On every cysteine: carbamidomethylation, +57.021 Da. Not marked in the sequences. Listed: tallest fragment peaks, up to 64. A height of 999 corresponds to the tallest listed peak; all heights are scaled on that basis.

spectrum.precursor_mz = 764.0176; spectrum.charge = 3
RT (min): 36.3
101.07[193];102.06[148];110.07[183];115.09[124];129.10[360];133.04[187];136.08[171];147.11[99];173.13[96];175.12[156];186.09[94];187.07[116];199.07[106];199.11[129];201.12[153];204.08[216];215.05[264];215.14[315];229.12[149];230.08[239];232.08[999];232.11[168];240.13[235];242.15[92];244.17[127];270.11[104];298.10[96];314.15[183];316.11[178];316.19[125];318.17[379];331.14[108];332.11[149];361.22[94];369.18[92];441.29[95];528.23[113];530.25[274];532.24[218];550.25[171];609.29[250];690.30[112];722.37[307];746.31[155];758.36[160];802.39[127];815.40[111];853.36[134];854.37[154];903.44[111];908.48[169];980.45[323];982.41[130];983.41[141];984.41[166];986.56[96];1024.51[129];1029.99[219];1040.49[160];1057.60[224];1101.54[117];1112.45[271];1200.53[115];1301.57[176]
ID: ACVSDELTLTCHTSGKPDPTT
Conf.: 0.99
Other candidates: none
Chemical formula: C93H152N26O37S2
Precursor error: +2.5 ppm
Share of listed intensity explained: 36%
Bonds covered: 10 of 20
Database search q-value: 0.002
Source protein: Hemicentin-1-like (LOC116308725, A0A6P8J4T8)
Precursor neutral mass: 2289.031 Da
Residues whose order the peaks leave open: A1-C2, S4-L7, T8-L9, S14-K16, P17-D18, P19-T21
What each peak is:
m/z 102.06: y1-H2O
m/z 110.07: imm. H
m/z 133.04: imm. C(cam)
m/z 204.08: a2
m/z 232.08: b2
m/z 316.19: int(TLT)
m/z 318.17: y3
m/z 331.14: b3
m/z 332.11: int(SDE)
m/z 530.25: y5
m/z 758.36: y14++
m/z 802.39: y8
m/z 903.44: y9
m/z 980.45: y18++
m/z 1029.99: y19++
m/z 1040.49: y10
m/z 1200.53: y11
m/z 1301.57: y12

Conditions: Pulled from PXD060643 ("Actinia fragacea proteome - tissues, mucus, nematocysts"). The sample was obtained from Actinia fragacea. Recorded for this sample: extract: SDT buffer protein extract, trypsin digest. Proteins were proteolysed with trypsin. Tandem mass spectra were obtained on Q Exactive HF by means of HCD fragmentation.